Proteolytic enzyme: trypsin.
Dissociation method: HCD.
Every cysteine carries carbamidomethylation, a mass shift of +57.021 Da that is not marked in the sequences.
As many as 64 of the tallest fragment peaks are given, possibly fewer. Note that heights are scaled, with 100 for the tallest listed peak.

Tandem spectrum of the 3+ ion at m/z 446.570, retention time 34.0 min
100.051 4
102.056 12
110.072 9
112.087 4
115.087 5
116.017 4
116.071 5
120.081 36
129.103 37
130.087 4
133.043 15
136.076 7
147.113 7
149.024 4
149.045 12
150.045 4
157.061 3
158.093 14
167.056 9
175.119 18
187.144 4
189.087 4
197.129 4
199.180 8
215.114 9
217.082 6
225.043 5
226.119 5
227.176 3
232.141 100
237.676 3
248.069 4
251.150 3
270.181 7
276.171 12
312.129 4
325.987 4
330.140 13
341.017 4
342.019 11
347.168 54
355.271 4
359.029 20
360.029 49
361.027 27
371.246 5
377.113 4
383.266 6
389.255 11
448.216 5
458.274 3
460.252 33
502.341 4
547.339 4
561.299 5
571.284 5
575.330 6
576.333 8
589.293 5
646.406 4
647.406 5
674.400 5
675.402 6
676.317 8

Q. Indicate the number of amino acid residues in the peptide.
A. 11 residues in total.

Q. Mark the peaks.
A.
y1: 175.12
y2: 232.14
y3: 347.17
y4: 460.25
y5: 589.29
b2: 276.17
b3: 389.26
b4: 502.34
y1-NH3: 158.09
y2-NH3: 215.11
y3-NH3: 330.14
y5-H2O: 571.28
b3-H2O: 371.25
internal-SE-CO: 189.09
internal-LI-CO: 199.18
internal-SE: 217.08
internal-LI: 227.18
internal-CS: 248.07
internal-KLI: 355.27
internal-CSE: 377.11
imm. E: 102.06
imm. R-NH3: 112.09
imm. F: 120.08
imm. C(cam): 133.04

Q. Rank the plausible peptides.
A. FKLICSELN[+0.9840]GR
Confidence: probable, 90%

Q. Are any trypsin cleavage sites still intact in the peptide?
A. Missed after K2; count 1.

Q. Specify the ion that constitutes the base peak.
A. m/z 232.141 is assigned as y2, that is, the last 2 residues (GR), charge 1+.

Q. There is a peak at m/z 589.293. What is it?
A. What appears at m/z 589.293 is y5, namely the last 5 residues (ELNGR), charge 1+.